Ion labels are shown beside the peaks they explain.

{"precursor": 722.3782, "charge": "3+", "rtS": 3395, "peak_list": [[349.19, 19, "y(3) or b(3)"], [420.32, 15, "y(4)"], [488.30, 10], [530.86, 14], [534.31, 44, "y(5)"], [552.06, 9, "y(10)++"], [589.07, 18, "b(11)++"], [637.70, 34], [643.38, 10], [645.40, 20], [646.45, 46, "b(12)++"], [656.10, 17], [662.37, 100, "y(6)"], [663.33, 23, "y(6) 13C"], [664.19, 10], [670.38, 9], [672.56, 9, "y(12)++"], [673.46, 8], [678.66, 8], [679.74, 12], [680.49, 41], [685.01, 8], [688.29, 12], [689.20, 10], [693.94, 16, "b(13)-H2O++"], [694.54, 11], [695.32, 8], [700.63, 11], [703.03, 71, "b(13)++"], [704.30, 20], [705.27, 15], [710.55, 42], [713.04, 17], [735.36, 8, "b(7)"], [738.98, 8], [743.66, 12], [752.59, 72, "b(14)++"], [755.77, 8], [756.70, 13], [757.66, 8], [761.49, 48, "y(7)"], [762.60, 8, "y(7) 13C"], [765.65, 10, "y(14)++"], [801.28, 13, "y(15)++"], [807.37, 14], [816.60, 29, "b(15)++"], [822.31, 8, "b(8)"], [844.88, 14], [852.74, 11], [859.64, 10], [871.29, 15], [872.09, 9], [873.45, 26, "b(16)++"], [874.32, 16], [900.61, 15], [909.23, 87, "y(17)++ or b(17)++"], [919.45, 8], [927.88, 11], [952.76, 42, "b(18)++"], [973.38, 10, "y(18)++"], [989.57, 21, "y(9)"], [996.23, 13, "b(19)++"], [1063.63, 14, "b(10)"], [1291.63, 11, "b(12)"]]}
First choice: GYQESAVSKILDLVQNASSR
Confidence: very high, 99%
Modifications: none | Explained intensity: 60% | Bond coverage: 14 of 19 | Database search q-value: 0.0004 | Protein's organism: Bacillus subtilis | Order not shown by the fragments: G1-Y2, Q3-S5, K9-I10, A17-S18

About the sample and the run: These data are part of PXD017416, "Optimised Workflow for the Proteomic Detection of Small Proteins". Sample origin: Bacillus subtilis subsp. subtilis str. 168. Cleavage enzyme: trypsin. Fragmentation | CID. Expect fragment mass errors of up to 0.5 m/z.